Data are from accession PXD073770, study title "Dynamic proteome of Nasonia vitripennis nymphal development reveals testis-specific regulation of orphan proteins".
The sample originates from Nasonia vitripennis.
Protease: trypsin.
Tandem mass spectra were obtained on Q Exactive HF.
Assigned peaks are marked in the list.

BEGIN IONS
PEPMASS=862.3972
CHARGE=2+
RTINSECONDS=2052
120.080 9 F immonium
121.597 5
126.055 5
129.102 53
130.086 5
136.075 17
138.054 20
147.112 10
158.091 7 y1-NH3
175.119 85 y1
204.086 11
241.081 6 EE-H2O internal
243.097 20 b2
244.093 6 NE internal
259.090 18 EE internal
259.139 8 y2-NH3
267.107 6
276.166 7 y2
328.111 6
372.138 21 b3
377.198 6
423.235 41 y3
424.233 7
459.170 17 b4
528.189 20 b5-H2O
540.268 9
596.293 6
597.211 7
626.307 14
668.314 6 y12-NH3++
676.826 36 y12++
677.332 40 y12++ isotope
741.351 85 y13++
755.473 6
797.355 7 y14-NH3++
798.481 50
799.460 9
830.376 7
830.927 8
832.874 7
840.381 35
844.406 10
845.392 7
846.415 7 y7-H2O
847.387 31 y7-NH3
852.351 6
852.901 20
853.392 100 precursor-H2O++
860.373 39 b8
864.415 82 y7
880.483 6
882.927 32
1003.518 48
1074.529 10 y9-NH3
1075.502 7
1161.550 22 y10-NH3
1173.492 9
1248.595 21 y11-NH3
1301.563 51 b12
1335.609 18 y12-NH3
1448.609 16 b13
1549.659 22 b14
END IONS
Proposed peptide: [Acetyl]-AEESSSARPTNEFTR - secure, 99%
Formula: C70H110N22O29 | Mass error: -0.6 ppm | Source protein: Uncharacterized protein (100678655, A0A7M7GDA3) | Organism: Nasonia vitripennis | Precursor neutral mass: 1722.780 Da | Residues whose order the peaks leave open: A1-E2, S5-R8, P9-E12